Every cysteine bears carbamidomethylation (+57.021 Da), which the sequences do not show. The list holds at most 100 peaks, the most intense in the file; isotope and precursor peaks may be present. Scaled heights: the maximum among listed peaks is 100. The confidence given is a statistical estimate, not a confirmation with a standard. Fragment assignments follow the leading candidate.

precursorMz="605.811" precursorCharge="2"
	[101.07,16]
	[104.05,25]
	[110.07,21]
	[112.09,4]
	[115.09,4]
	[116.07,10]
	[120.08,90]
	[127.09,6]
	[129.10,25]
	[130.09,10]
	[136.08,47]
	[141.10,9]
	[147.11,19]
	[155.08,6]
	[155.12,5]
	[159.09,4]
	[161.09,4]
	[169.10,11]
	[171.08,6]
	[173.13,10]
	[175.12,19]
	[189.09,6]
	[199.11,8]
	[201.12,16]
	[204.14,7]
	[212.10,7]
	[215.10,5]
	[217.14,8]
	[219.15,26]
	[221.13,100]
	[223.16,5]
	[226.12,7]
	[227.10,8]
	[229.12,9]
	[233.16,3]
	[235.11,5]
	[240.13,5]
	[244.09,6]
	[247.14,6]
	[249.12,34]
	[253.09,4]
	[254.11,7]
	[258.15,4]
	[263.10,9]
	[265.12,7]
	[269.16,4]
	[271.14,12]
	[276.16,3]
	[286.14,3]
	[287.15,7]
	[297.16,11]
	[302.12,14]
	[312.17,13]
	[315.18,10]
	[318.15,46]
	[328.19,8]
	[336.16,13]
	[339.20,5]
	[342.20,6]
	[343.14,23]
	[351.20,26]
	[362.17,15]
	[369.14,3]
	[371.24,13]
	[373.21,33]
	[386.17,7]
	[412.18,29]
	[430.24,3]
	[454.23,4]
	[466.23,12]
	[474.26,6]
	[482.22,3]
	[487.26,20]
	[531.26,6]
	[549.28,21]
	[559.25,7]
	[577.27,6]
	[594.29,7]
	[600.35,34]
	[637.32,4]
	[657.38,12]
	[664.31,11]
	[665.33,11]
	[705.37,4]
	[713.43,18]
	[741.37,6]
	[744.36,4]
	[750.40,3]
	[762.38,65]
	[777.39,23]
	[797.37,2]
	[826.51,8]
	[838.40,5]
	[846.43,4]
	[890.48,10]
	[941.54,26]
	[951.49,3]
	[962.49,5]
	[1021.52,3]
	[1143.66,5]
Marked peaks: 147.11: y1; 204.14: y2; 351.20: y3; 466.23: y4; 594.29: y5; 665.33: y6; 762.38: y7; 962.49: y9; 249.12: b2; 336.16: b3; 129.10: y1-H2O; 130.09: y1-NH3; 577.27: y5-NH3; 744.36: y7-H2O; 318.15: b3-H2O; 221.13: a2; 297.16: int PAQ; 412.18: int PAQD; 559.25: int PAQDF; 120.08: immonium F
Assignment: TFSIPAQDFGK
Estimated confidence: 99%
Intensity explained: 40%
Bonds covered: 9 of 10
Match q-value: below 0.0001
Protein match: Lipoprotein (HMPREF9195_00144, A0AA87TG13)
Further peaks fit a co-eluting peptide: VFDVIYTPEK (2+, m/z 605.83): 247.14: b2; 276.16: y2; 362.17: b3; 373.21: y3; 474.26: y4; 637.32: y5; 750.40: y6

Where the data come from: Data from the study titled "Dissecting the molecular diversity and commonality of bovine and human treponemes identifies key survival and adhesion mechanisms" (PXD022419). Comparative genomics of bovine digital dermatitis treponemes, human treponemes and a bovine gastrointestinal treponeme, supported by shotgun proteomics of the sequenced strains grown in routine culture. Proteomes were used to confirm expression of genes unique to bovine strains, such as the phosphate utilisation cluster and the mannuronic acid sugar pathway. Enzymatic digestion was performed using trypsin. The instrument in this experiment was Q Exactive.